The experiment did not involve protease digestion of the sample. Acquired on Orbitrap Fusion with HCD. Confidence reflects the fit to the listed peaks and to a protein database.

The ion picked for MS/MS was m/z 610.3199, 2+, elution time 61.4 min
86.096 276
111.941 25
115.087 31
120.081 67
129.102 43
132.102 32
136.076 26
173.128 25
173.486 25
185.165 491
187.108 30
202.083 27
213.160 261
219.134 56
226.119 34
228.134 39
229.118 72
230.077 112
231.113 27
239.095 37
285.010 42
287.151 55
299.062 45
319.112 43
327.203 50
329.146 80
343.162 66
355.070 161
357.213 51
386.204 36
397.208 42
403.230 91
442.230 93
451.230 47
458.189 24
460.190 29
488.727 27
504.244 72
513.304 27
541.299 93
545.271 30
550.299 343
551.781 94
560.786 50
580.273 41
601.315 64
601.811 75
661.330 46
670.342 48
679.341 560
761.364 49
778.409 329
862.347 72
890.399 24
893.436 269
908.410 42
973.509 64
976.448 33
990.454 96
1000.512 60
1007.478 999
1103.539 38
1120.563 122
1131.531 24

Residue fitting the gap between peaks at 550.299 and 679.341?
gap=129.042; residue=glutamate (E); residue mass=129.043

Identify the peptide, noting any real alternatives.
VLNDVEFREV
Estimated probability: 0.99
Competing matches: n/a

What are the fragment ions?
86.10 -> Imm-L/I | 120.08 -> Imm-F | 185.17 -> a2 | 202.08 -> int. ND-28 | 213.16 -> b2 | 228.13 -> int. LN | 229.12 -> y2-18 | 230.08 -> int. ND | 327.20 -> b3 | 329.15 -> int. NDV | 343.16 -> int. LND | 386.20 -> y3-17 | 403.23 -> y3 | 442.23 -> b4 | 458.19 -> int. NDVE | 504.24 -> y8^2 | 513.30 -> a5 | 541.30 -> b5 | 550.30 -> y4 | 551.78 -> b9^2 | 560.79 -> y9^2 | 601.32 -> precursor-18^2 | 601.81 -> precursor-17^2 | 661.33 -> y5-18 | 670.34 -> b6 | 679.34 -> y5 | 778.41 -> y6 | 893.44 -> y7 | 973.51 -> b8 | 990.45 -> y8-17 | 1007.48 -> y8 | 1103.54 -> y9-17 | 1120.56 -> y9

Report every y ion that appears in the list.
y3, y4, y5, y6, y7, y8 and y9.

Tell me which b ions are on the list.
b2, b3, b4, b5, b6, b8 and b9.

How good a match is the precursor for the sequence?
Error +0.7 ppm vs. calculated m/z 610.3195.